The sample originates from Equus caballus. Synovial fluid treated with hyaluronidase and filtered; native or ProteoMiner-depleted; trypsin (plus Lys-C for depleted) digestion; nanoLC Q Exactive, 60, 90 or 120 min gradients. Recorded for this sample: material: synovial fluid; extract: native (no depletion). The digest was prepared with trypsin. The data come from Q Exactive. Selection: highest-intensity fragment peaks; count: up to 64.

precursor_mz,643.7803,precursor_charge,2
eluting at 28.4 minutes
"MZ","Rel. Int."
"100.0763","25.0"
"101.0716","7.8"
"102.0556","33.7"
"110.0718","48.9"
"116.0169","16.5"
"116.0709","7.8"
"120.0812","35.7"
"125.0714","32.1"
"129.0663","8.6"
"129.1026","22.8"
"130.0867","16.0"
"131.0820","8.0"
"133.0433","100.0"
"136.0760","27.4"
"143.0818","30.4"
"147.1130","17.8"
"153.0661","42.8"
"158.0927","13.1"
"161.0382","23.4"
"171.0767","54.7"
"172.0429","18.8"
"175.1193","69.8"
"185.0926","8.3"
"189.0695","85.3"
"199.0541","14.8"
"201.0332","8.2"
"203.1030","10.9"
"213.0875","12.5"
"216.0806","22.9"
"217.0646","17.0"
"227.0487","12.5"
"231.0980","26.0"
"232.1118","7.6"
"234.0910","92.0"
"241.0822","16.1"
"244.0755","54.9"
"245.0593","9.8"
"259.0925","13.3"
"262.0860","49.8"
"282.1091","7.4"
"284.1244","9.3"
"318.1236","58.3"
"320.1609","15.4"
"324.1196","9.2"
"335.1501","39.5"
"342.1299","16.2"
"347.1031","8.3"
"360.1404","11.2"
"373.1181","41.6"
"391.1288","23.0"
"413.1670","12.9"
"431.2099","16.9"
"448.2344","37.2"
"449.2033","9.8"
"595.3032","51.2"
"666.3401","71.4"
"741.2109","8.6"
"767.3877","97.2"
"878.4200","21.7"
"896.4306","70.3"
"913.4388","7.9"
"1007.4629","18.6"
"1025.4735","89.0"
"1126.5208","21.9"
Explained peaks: {"175.1193": "y1 +R", "335.1501": "y2 +C[+57.0215]", "448.2344": "y3 +I", "595.3032": "y4 +F", "666.3401": "y5 +A", "767.3877": "y6 +T", "896.4306": "y7 +E", "1025.4735": "y8 +E", "1126.5208": "y9 +T", "262.0860": "b2 +C[+57.0215]T", "391.1288": "b3 +E", "158.0927": "y1-NH3", "318.1236": "y2-NH3", "431.2099": "y3-NH3", "878.4200": "y7-H2O", "1007.4629": "y8-H2O", "244.0755": "b2-H2O", "373.1181": "b3-H2O", "133.0433": "a1", "234.0910": "a2", "203.1030": "int. TE-CO", "213.0875": "int. TE-H2O", "231.0980": "int. TE", "241.0822": "int. EE-H2O", "259.0925": "int. EE", "320.1609": "int. TAF", "342.1299": "int. TEE-H2O", "360.1404": "int. TEE", "449.2033": "int. ETAF", "102.0556": "E immonium", "120.0812": "F immonium"}
Putative peptide: C[+57.0215]TEETAFIC[+57.0215]R
Reliability: secure, 99%
Also possible: none
PTMs: carbamidomethylation on C1 and carbamidomethylation on C9
Calculated monoisotopic mass: 1285.5431 Da
Mass error: +2.3 ppm
Bond coverage: 9 of 9
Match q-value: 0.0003
Species: Equus caballus
Observed mass: 1285.546 Da
Residues whose order the peaks leave open: none